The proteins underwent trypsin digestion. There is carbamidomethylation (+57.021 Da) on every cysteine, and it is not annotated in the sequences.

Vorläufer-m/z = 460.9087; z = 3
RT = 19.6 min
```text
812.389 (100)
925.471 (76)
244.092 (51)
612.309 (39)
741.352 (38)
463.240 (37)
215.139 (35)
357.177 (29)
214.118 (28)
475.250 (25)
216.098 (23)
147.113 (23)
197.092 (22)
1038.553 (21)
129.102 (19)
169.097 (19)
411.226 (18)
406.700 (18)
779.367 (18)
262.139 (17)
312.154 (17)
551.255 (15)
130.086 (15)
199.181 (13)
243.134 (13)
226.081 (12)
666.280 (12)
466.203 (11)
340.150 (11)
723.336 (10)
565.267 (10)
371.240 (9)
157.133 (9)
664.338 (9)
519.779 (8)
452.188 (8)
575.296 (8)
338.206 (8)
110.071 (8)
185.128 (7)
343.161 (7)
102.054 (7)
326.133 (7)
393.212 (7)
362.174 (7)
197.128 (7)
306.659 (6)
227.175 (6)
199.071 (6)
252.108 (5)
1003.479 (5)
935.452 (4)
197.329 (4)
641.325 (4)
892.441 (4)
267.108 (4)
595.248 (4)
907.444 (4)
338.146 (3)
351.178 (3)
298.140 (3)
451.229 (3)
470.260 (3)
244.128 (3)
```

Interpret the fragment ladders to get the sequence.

The precursor at m/z 460.9087 with charge 3+ has a neutral mass of 1379.704 Da.

Series: y; read from: C-terminus; start: water plus a proton (19.018):
y1 147.113: +128.095 = K
y2 262.139: +115.026 = D
y4 475.250: +213.111 = a mass that would fit G + R, or N + V
y5 612.309: +137.059 = H
y6 741.352: +129.043 = E
y7 812.389: +71.037 = A
y8 925.471: +113.082 = L/I
y9 1038.553: +113.082 = L/I
Gap between the last y ion and the whole peptide (MH+): 342.16 = unidentified residues

b series, read from the N-terminus, beginning at a proton (1.007):
b2 214.118: +213.111 = a mass that would fit G + R, or N + V
b3 343.161: +129.043 = E

That gives <gap 213.111>ELLAEH<gap 213.111>DK; these steps do not settle the rest. Read L as L or I.

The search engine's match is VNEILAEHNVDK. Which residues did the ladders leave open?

VN accounts for the 213.111 gap (calc. 213.111).
NV accounts for the 213.111 gap (calc. 213.111).
The whole peptide comes to 1379.704 Da, against 1379.704 measured.

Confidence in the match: 99%
Ion assignments:
y1+	147.113
y2+	262.139
y4+	475.250
y5+	612.309
y5++	306.659
y6+	741.352
y7+	812.389
y7++	406.700
y8+	925.471
y8++	463.240
y9+	1038.553
y9++	519.779
y11++	641.325
b2+	214.118
b3+	343.161
y1-H2O+	129.102
y1-NH3+	130.086
y2-H2O+	244.128
y6-H2O+	723.336
y6-H2O++	362.174
y10-H2O++	575.296
b2-NH3+	197.092
b3-NH3+	326.133
b9-NH3+	1003.479
int(LA-CO)	157.133
int(LA)	185.128
int(IL-CO)	199.181
int(EI-CO)	215.139
int(NE-CO)	216.098
int(NE-H2O)	226.081
int(IL)	227.175
int(EI)	243.134
int(NE)	244.092
int(HN)	252.108
int(EH)	267.108
int(AEH)	338.146
int(HNV)	351.178
int(NEI)	357.177
int(LAEH)	451.229
int(AEHN)	452.188
int(HNVD)	466.203
int(NEIL)	470.260
imm(E)	102.054
imm(H)	110.071